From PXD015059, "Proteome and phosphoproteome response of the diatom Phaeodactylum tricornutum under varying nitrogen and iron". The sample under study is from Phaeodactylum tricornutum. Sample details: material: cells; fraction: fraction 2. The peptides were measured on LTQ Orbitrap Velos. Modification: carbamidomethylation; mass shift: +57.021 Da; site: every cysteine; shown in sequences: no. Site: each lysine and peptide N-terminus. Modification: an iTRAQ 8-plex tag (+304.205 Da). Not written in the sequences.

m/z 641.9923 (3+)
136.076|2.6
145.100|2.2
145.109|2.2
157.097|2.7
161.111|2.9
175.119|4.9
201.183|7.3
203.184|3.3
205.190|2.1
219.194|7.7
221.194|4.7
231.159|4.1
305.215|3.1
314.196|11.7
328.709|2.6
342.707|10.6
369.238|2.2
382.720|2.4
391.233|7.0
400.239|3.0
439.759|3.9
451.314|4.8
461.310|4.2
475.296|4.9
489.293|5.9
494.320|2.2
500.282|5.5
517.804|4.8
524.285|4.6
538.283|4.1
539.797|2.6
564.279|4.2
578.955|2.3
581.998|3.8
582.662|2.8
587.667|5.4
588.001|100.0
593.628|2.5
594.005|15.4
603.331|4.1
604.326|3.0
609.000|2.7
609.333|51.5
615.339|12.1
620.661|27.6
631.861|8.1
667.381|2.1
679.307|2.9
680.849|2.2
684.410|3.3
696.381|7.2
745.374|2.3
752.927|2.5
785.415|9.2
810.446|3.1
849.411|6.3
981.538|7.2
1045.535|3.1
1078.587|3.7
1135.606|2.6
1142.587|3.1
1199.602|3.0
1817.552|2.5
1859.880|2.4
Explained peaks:
175.119  y1
564.279  y4
679.307  y5
849.411  y7
1045.535  y9
1142.587  y10
1199.602  y11
461.310  b1
231.159  b1^2
538.283  b7^2
680.849  b10^2
745.374  b11^2
500.282  y4-CH4SO
785.415  y7-CH4SO
981.538  y9-CH4SO
1078.587  y10-CH4SO
1135.606  y11-CH4SO
314.196  b3-H3PO4^2
684.410  b4-H3PO4
342.707  b4-H3PO4^2
391.233  b5-H3PO4^2
439.759  b6-H3PO4^2
489.293  b7-H3PO4^2
517.804  b8-H3PO4^2
631.861  b10-H3PO4^2
696.381  b11-H3PO4^2
752.927  b12-H3PO4^2
609.333  parent-H3PO4^3
620.661  parent-CH4SO^3
305.215  cleaved tag
ID: RPS(ph)GPPVGIDELM(ox)R, probability 0.99
Mods: phosphorylation on S3 and oxidation on M13
Calculated monoisotopic mass: 1922.9592 Da
Precursor mass error: -2.1 ppm
Matched intensity: 49%
Cleavages seen: 9 of 13